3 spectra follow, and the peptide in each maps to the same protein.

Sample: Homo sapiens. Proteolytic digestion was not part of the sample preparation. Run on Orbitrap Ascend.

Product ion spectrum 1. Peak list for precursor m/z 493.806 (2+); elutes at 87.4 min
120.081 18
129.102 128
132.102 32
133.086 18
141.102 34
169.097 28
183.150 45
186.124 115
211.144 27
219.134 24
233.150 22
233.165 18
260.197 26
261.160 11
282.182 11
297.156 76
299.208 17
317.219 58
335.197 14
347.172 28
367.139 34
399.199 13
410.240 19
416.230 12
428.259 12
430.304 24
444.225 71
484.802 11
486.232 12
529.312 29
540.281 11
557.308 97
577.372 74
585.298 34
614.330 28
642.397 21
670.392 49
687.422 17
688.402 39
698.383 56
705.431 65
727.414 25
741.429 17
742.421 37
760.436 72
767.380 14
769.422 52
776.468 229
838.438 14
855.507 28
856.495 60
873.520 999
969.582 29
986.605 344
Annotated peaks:
132.102  y1 +L
260.197  y2 +K
317.219  y3 +G
430.304  y4 +I
577.372  y5 +F
705.431  y6 +Q
776.468  y7 +A
873.520  y8 +P
211.144  b2 +LP
282.182  b3 +A
410.240  b4 +Q
557.308  b5 +F
670.392  b6 +I
727.414  b7 +G
855.507  b8 +K
428.259  b8²⁺
299.208  y3-H2O
688.402  y6-NH3
856.495  y8-NH3
540.281  b5-NH3
183.150  a2
529.312  a5
642.397  a6
484.802  p-H2O²⁺
986.605  p
141.102  internal-PA-CO
169.097  internal-PA
186.124  internal-GK
233.165  internal-FI-CO
261.160  internal-FI
297.156  internal-PAQ
347.172  internal-AQF
444.225  internal-PAQF
614.330  internal-PAQFIG
120.081  immonium F
Leading candidate: LPAQFIGKL (confident, 99%)

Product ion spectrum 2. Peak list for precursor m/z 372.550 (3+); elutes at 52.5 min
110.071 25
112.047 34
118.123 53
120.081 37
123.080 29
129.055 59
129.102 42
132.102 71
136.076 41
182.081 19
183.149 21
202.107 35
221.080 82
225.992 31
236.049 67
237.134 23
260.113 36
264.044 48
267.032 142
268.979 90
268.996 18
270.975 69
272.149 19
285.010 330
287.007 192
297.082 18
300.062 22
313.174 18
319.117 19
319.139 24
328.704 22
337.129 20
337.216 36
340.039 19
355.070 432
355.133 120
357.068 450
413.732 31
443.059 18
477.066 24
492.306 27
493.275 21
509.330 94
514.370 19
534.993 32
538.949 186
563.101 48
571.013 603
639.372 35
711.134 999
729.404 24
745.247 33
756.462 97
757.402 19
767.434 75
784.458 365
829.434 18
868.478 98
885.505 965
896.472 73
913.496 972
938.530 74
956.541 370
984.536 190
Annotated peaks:
132.102  y1 +L
509.330  b4
328.704  b5²⁺ +F
784.458  b6 +Q
913.496  b7 +E
984.536  b8 +A
237.134  b2-NH3
492.306  b4-NH3
639.372  b5-NH3
767.434  b6-NH3
896.472  b7-NH3
756.462  a6
885.505  a7
956.541  a8
757.402  internal-PVRFQE
120.081  immonium F
Leading candidate: RPVRFQEAL (confident, 99%)

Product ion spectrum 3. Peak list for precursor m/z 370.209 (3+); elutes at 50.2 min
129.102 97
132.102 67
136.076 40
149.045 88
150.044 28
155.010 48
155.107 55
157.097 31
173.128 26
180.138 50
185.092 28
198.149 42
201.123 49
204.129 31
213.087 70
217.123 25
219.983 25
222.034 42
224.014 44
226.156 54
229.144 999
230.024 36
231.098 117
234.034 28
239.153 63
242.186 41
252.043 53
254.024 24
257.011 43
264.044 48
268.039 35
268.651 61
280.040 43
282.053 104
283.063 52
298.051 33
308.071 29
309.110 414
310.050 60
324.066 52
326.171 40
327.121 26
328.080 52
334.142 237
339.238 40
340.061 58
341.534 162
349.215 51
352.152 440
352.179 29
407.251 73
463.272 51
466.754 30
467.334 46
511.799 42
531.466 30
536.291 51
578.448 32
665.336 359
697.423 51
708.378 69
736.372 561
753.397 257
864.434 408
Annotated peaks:
132.102  y1 +L
407.251  b3 +RLH
204.129  b3²⁺
536.291  b4 +E
268.651  b4²⁺
665.336  b5 +E
736.372  b6 +A
864.434  b7 +Q
708.378  a6
Leading candidate: RLHEEAQLL (confident, 99%)

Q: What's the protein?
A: Obscurin (OBSCN, Q5VST9).